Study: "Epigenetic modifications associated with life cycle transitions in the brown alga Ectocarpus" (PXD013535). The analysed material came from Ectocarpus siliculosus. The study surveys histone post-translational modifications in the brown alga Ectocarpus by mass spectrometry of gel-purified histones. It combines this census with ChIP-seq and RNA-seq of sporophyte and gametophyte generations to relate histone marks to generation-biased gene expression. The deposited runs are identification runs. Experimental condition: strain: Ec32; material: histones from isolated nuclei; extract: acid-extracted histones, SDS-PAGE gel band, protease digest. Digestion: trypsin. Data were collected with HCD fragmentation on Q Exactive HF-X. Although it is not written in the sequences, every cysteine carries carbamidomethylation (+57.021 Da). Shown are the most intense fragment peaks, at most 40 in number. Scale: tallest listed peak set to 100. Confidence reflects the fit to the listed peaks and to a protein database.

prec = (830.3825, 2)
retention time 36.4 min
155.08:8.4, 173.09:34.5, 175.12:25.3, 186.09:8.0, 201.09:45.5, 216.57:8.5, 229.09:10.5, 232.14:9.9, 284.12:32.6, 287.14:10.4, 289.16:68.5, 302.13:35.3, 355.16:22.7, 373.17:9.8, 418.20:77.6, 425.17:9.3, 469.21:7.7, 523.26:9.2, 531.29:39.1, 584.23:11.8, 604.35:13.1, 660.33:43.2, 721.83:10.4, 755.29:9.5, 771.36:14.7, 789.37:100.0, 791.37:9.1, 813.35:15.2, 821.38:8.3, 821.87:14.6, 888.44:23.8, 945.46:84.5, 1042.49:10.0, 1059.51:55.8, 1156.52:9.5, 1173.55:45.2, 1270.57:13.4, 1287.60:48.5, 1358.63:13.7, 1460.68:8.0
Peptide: AETANNNGVEEIEGGR
Chance of being right: 0.99
Elemental formula: C65H106N22O29
Theoretical neutral mass: 1658.7496 Da
Share of listed intensity explained: 90%
Bonds covered: 14 of 15
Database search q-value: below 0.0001
Protein: Uncharacterized protein (Esi_0342_0034, D7FYF1)
Observed mass: 1658.750 Da
Matched peaks: y1 175.12; y2 232.14; y3 289.16; y4 418.20; y5 531.29; y6 660.33; y7 789.37; y8 888.44; y9 945.46; y10 1059.51; y11 1173.55; y12 1287.60; y13 1358.63; b2 201.09; b3 302.13; b4 373.17; y7-H2O 771.36; y11-NH3 1156.52; y12-NH3 1270.57; y14-NH3++ 721.83; b3-H2O 284.12; b4-H2O 355.16; b5-H2O 469.21; b6-NH3 584.23; a2 173.09; p-H2O++ 821.38; p-NH3++ 821.87; int(AN) 186.09; int(NN) 229.09; int(TAN) 287.14